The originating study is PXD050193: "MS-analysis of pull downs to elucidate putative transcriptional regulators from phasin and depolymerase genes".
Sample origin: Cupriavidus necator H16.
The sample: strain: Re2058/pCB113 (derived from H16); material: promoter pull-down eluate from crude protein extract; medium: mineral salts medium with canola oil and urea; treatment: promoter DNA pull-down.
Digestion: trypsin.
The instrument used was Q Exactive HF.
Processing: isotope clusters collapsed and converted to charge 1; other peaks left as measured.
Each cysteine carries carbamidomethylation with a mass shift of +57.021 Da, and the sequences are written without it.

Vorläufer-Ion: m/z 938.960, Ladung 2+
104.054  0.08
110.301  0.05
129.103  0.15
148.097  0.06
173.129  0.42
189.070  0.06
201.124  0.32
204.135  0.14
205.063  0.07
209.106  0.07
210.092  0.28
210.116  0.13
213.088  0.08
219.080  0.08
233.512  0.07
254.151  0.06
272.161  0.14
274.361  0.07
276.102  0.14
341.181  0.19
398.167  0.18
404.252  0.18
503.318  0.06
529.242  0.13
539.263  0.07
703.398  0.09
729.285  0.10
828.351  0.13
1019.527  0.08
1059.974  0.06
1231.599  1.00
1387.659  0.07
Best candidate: SLASMGVPDGQMEAVSLGK (90%)
Theoretical neutral mass: 1875.9070 Da
Share of listed intensity explained: 74%
Bonds covered: 8 of 18
From protein: Peptidoglycan-associated lipoprotein (opcL, Q0K7W6)
Taxon: Cupriavidus necator
Order not fixed by the main ion series: S1-L2, S4-V7, P8-D9, G10-M12, E13-A14, S16-L17, G18-K19
Annotation: imm. M at 104.054; y1-H2O+ at 129.103; a2+ at 173.129; int(MG) at 189.070; b2+ at 201.124; y2+ at 204.135; int(PD) at 213.088; int(SM) at 219.080; b3-H2O+ at 254.151; b3+ at 272.161; int(SMG) at 276.102; b4-H2O+ at 341.181; int(PDGQ) at 398.167; y4+ at 404.252; y5+ at 503.318; b6-H2O+ at 529.242; y7+ at 703.398; y10+ at 1019.527; y12+ at 1231.599